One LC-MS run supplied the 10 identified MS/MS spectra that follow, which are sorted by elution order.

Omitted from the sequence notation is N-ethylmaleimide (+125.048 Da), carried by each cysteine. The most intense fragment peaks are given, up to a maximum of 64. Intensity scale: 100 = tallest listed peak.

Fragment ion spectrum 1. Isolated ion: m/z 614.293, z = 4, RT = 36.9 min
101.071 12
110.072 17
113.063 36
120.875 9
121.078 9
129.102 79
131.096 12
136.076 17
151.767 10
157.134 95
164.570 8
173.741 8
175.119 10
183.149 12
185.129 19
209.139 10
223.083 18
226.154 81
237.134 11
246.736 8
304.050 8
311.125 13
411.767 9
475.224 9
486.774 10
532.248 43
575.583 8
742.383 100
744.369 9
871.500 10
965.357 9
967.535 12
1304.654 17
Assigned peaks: 101.071 imm. Q, 110.072 imm. H, 157.134 a2, 175.119 y1, 185.129 b2, 209.139 internal VH-CO, 226.154 internal PK, 237.134 internal VH, 475.224 y5, 532.248 y6, 742.383 y8, 967.535 y10
Candidates:
- ALM(ox)VHVGGDNM(ox)SDQPKPLGGGGER - very likely, 90%
Taxon: Escherichia coli; Precursor neutral mass: 2453.143 Da; Residues the ladder does not order: A1-L2, M3-Q14, P15-K16, P17-L18, G20-E23

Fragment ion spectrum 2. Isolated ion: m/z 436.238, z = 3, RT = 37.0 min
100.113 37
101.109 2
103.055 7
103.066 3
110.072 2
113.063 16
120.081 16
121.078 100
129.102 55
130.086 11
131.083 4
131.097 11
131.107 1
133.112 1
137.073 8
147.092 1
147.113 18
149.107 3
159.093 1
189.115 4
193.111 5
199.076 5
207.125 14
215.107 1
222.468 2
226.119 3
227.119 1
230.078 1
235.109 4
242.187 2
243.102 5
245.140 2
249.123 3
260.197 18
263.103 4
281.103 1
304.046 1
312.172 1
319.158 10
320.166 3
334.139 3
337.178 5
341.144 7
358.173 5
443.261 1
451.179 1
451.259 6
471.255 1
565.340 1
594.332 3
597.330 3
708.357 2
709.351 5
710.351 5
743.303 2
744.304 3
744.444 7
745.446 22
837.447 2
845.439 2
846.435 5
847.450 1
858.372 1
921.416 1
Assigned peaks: 101.109 a1, 120.081 imm. F, 129.102 y1-H2O, 130.086 y1-NH3, 147.113 y1, 226.119 b3-NH3, 242.187 y2-H2O, 260.197 y2, 341.144 b4-NH3, 358.173 b4, 443.261 a5, 471.255 b5, 708.357 y6
Candidates:
- KGGDIKDFADLK - very likely, 90%
Taxon: Escherichia coli; Precursor neutral mass: 1305.692 Da; Residues the ladder does not order: K1-D4, D7-D10

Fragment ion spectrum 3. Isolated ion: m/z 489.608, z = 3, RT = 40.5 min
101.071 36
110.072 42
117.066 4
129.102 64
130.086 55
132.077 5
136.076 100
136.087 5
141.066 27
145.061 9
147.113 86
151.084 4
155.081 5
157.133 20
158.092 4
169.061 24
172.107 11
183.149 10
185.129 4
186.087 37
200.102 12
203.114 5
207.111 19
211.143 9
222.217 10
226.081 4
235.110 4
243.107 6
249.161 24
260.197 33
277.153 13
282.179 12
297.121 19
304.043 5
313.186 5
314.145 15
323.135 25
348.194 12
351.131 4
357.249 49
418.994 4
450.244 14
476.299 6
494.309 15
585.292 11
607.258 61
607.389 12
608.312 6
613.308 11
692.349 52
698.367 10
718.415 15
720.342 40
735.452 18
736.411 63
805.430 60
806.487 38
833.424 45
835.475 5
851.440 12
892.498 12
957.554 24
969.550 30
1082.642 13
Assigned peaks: 101.071 imm. Q, 110.072 imm. H, 129.102 y1-H2O, 130.086 y1-NH3, 136.076 imm. Y, 147.113 y1, 157.133 internal AL-CO, 158.092 a2, 169.061 b2-NH3, 172.107 internal QA-CO, 183.149 internal PI-CO, 185.129 internal AL, 186.087 b2, 200.102 internal QA, 211.143 internal PI, 243.107 internal NQ, 249.161 internal LY-CO, 260.197 y2, 277.153 internal LY, 297.121 b3-NH3, 313.186 internal QAL, 314.145 b3, 348.194 internal ALY, 357.249 y3, 450.244 internal AQLH, 476.299 y4-H2O, 494.309 y4, 607.389 y5, 718.415 y6-NH3, 735.452 y6, 806.487 y7, 969.550 y8, 1082.642 y9
Candidates:
- ANQALYAQLHPIK - near certain, 99%
Taxon: Escherichia coli; Precursor neutral mass: 1465.802 Da; Residues the ladder does not order: A1-N2

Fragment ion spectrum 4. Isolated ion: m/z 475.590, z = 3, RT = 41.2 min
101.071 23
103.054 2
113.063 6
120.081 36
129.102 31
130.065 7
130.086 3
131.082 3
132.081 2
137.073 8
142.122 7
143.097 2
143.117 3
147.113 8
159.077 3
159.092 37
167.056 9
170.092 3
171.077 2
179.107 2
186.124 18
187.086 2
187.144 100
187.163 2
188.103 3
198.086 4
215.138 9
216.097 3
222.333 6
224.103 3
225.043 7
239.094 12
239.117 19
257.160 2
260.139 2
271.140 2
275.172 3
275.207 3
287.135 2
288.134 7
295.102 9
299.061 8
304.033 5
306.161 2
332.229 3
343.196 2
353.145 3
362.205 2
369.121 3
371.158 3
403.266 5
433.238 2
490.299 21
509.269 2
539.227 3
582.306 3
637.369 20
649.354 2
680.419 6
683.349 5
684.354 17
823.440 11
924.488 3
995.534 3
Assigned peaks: 101.071 imm. Q, 120.081 imm. F, 129.102 y1-H2O, 130.086 y1-NH3, 131.082 internal SA-CO, 147.113 y1, 159.077 internal SA, 159.092 imm. W, 186.124 internal GK, 187.144 a2, 188.103 internal QS-CO, 198.086 internal QS-H2O, 215.138 b2, 216.097 internal QS, 257.160 internal AGK, 260.139 internal TW-CO, 275.207 y2, 287.135 internal QSA, 288.134 internal TW, 332.229 y3, 343.196 b3, 403.266 y4, 490.299 y5, 637.369 y6, 823.440 y7, 924.488 y8, 995.534 y9
Candidates:
- TIQSATWFSAGKK - near certain, 99%
Taxon: Escherichia coli; Precursor neutral mass: 1423.748 Da; Residues the ladder does not order: T1-I2

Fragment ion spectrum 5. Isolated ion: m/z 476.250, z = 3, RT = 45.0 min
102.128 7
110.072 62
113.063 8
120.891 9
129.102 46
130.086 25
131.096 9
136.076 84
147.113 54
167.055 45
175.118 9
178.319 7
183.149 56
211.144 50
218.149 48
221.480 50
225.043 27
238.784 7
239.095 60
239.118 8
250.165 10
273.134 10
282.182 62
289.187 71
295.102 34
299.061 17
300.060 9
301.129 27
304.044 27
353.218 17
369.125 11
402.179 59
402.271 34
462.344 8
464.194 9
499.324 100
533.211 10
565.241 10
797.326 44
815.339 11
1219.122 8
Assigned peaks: 110.072 imm. H, 129.102 y1-H2O, 130.086 y1-NH3, 136.076 imm. Y, 147.113 y1, 183.149 internal LP-CO, 211.144 internal LP, 218.149 y2, 250.165 y5++, 273.134 internal YH-CO, 282.182 internal PLA, 289.187 y3, 301.129 internal YH, 353.218 internal PLAA, 402.179 b3, 402.271 y4, 464.194 internal YHY, 499.324 y5, 565.241 b4, 797.326 b6-H2O, 815.339 b6
Candidates:
- TYHYYSLPLAAK - near certain, 99%
Taxon: Escherichia coli; Precursor neutral mass: 1425.728 Da; Residues the ladder does not order: T1-H3, Y5-S6

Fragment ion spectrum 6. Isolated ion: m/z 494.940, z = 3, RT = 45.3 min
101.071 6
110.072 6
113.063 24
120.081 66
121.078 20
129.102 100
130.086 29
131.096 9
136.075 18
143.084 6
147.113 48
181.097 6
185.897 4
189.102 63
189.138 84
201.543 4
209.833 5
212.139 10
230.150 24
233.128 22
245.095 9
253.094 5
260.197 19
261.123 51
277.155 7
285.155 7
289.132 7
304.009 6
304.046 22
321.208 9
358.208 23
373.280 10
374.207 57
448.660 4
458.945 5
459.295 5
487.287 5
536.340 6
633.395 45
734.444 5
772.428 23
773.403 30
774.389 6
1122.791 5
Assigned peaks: 101.071 imm. Q, 120.081 imm. F, 129.102 y1-H2O, 130.086 y1-NH3, 136.075 imm. Y, 147.113 y1, 212.139 b2-H2O, 230.150 b2, 260.197 y2, 358.208 b3, 373.280 y3, 374.207 internal PYL, 487.287 internal PYLI, 536.340 y4, 633.395 y5, 734.444 y6
Candidates:
- TKQPM(ox)FTPYLIK - near certain, 99%
Taxon: Escherichia coli; Precursor neutral mass: 1481.798 Da; Residues the ladder does not order: T1-K2, P4-F6

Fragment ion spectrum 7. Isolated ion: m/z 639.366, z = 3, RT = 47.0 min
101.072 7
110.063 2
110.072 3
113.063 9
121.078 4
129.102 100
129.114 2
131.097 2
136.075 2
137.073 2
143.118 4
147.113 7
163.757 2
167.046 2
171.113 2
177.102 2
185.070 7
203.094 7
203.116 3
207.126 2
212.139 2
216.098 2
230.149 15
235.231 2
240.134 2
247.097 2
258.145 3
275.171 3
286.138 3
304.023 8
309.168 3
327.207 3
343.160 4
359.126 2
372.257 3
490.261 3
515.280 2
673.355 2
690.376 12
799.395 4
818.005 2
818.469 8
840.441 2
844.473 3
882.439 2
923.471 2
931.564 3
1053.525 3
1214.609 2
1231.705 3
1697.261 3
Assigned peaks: 101.072 imm. Q, 129.102 y1-H2O, 147.113 y1, 212.139 b2-H2O, 230.149 b2, 258.145 b5++, 275.171 y2, 286.138 internal GID, 343.160 internal GIDG, 490.261 y4, 515.280 b5, 673.355 y6-NH3, 690.376 y6, 818.469 y7, 840.441 b9-NH3, 931.564 y8, 1231.705 y11
Candidates:
- TKGIDGLTAQLKSISQQK - near certain, 99%
Taxon: Escherichia coli; Precursor neutral mass: 1915.076 Da; Residues the ladder does not order: T1-K2, G3-D5, G6-L7, T8-Q10, S13-I14, S15-Q16

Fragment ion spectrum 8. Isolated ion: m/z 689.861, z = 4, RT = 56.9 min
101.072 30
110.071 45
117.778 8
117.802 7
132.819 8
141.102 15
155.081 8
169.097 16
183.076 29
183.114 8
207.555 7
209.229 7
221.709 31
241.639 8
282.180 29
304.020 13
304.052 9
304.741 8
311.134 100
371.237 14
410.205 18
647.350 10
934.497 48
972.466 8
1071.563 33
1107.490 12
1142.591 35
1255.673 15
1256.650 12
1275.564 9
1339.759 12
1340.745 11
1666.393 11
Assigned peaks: 101.072 imm. Q, 110.071 imm. H, 141.102 internal AP-CO, 155.081 a2, 169.097 internal AP, 183.076 b2, 241.639 y4-H2O++, 282.180 internal PAL, 311.134 b3, 371.237 y3, 410.205 b4, 647.350 y5, 934.497 y8, 1071.563 y9, 1107.490 b10, 1142.591 y10, 1255.673 y11, 1275.564 b12
Candidates:
- (pyro)-QAQVVM(ox)HDQAPALIIAHSTVFEPVR - very likely, 90%
Taxon: Escherichia coli; Precursor neutral mass: 2755.415 Da; Residues the ladder does not order: Q1-A2, V5-A10, P11-A12, S18-V20, F21-E22, P23-R25

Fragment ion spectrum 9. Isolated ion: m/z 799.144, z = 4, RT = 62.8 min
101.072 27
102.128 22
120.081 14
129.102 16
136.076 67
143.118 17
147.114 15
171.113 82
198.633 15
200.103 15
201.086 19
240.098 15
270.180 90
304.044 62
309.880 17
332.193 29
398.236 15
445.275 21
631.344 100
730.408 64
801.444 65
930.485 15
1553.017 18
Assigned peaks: 101.072 imm. Q, 120.081 imm. F, 129.102 y1-H2O, 136.076 imm. Y, 143.118 a2, 147.114 y1, 171.113 b2, 200.103 internal AQ, 201.086 internal AE, 270.180 b3, 332.193 y3, 445.275 y4, 631.344 y6, 730.408 y7, 801.444 y8
Candidates:
- VAVVGAMSGPVAQYGDQEFTGAEQAVADINAK - very likely, 90%
Precursor neutral mass: 3192.547 Da; Residues the ladder does not order: V1-A2, V4-Q24, A27-D28, N30-A31

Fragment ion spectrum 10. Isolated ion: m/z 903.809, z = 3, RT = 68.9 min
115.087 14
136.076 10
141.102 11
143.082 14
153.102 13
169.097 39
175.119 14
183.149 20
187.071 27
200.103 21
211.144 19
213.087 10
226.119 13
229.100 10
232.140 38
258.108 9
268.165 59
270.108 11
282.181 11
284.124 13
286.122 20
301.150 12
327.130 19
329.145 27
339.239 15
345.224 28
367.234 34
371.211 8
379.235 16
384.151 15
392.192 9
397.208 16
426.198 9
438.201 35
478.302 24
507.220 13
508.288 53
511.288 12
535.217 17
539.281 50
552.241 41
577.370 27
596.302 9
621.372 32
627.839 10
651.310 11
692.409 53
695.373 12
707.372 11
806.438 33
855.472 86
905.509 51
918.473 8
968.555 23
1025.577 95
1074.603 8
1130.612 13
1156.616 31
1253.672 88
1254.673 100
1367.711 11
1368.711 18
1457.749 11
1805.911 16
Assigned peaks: 115.087 a2, 136.076 imm. Y, 141.102 internal PA-CO, 143.082 b2, 169.097 internal PA, 175.119 y1, 183.149 internal PL-CO, 187.071 internal GE, 200.103 b3, 211.144 internal PL, 213.087 internal PD, 226.119 internal PAG, 229.100 internal PM, 232.140 y2, 258.108 internal AGE, 268.165 internal PAV, 270.108 internal GPD, 282.181 internal LPA, 284.124 internal GEP, 286.122 internal PMG, 301.150 a4, 327.130 internal PDN, 329.145 b4, 345.224 y3, 367.234 internal PAVV, 379.235 internal PLPA, 384.151 internal GPDN, 397.208 internal GEPL, 426.198 b5, 438.201 internal PAGPD, 478.302 internal PLPAV, 508.288 y4, 511.288 a6, 539.281 b6, 552.241 internal PAGPDN, 577.370 internal PLPAVV, 621.372 y5, 692.409 y6, 707.372 b8, 806.438 b9, 855.472 y7, 905.509 b10, 968.555 y8, 1025.577 y9, 1130.612 b13, 1156.616 y10, 1253.672 y11, 1254.673 y11 13C, 1367.711 y12, 1368.711 y12 13C
Candidates:
- AAGEPLPAVVPAGPDNPMGLYALYIGR - near certain, 99%
Taxon: Escherichia coli; Precursor neutral mass: 2708.405 Da; Residues the ladder does not order: P7-A8, P11-G13, P14-D15

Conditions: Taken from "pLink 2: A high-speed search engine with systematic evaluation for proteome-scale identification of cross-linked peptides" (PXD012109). In terms of species, the sample is from Escherichia coli. E. coli BL21 grown in unlabeled or 15N M9, cells mixed 1:1; periplasmic proteins released by osmotic shock with NEM, TCA precipitated, trypsin digested, fractionated; nano LC-MS/MS on Q Exactive HF. Recorded for this sample: material: periplasmic proteins; medium: M9 medium; mixed: unlabeled and 15N-labeled cells; fraction: 7. The sample was digested using trypsin. Fragmentation was carried out by HCD.